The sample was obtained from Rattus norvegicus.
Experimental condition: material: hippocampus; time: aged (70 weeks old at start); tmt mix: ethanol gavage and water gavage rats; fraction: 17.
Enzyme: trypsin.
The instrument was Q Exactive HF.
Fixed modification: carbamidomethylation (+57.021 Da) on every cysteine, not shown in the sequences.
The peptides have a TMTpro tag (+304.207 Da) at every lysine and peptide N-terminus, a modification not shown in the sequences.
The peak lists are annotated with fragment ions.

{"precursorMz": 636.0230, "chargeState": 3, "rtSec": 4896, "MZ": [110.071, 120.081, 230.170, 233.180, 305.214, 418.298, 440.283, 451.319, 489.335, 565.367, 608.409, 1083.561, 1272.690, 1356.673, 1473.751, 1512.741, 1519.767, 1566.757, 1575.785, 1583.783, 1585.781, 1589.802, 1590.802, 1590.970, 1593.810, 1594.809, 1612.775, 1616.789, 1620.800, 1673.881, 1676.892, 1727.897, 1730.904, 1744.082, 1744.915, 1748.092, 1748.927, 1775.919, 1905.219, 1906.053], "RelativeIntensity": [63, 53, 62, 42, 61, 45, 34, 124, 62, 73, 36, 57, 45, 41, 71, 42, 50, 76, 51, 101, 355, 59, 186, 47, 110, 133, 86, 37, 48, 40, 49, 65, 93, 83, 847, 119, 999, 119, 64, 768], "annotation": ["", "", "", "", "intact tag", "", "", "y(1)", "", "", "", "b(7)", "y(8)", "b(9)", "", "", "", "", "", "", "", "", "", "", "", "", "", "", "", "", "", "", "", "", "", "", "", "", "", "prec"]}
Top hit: SLENAIEWSVK with a sodium ion in place of a proton (+21.982 Da); the site is not settled
Reliability: 40%
Could also be: none in contention